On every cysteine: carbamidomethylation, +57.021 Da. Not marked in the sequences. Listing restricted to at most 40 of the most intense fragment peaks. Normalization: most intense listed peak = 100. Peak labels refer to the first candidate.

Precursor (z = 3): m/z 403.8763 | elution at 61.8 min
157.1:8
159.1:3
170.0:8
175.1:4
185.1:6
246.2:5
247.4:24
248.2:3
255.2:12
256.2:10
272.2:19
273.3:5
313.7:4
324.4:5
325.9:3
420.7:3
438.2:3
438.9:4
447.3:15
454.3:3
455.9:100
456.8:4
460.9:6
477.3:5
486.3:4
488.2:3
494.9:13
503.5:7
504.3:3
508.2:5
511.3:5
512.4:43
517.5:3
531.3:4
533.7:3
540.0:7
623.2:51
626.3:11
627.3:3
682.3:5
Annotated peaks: 175.1 (y1 +R), 246.2 (y2 +A), 511.3 (y4 +QH), 626.3 (y5 +D), 313.7 (y5++), 247.4 (y6+++ +I), 455.9 (y8++ +NG), 512.4 (y9++ +L), 157.1 (y1-H2O), 272.2 (a2), 627.3 (y5 isotope)
Peptide: WLNGIDQHAR
Assignment confidence: high, 99%
Alternatives: none close
Formula: C53H80N18O15
Calculated mass: 1208.6051 Da
Bonds covered: 7 of 9
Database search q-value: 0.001
Protein: Zn-dependent protease (B9G79_13770, A0A1Z3NAS2)
Protein positions: 124-133
Precursor neutral mass: 1208.607 Da
Order taken from the database: N3-G4, Q7-H8

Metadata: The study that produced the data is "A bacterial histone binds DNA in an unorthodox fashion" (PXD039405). Sample conditions: organism: Bdellovibrio bacteriovorus; material: cells; extract: sucrose gradient top fraction (soluble cytosolic proteins); method: LTQ Orbitrap Velos, CID, 120 min stepped gradient. Digestion: trypsin. Ion dissociation was performed by CID. Fragment m/z values are accurate only to about 0.5.